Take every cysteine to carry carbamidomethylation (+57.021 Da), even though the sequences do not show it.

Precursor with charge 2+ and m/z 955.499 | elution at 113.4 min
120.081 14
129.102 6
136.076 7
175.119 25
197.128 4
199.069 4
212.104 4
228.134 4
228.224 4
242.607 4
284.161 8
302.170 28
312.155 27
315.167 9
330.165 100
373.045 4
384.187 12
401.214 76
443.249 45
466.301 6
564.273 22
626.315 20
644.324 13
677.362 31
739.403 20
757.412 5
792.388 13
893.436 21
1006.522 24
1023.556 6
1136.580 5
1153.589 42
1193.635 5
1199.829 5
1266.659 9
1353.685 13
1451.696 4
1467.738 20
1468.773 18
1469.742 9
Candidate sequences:
1. [Formyl]-STLINSLFLTDLYPER, fairly confident
Species: Homo sapiens
Residues the ladder does not order: S1-L3, N5-S6, P14-E15
Fragment assignments: 120.081 = Imm-F; 136.076 = Imm-Y; 175.119 = y1; 199.069 = b2-H2O; 228.134 = int. IN; 302.170 = a3; 312.155 = b3-H2O; 315.167 = int. INS; 330.165 = b3; 384.187 = y3-NH3; 401.214 = y3; 443.249 = b4; 564.273 = y4; 626.315 = b6-H2O; 644.324 = b6; 677.362 = y5; 739.403 = b7-H2O; 757.412 = b7; 792.388 = y6; 893.436 = y7; 1006.522 = y8; 1153.589 = y9; 1467.738 = y12

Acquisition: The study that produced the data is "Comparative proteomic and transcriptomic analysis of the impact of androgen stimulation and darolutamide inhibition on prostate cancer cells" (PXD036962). This one is from Homo sapiens. The sample: strain: VCaP; material: prostate cancer cell line. The digesting enzyme was trypsin. Tandem mass spectra were obtained on Q Exactive Plus by means of HCD fragmentation.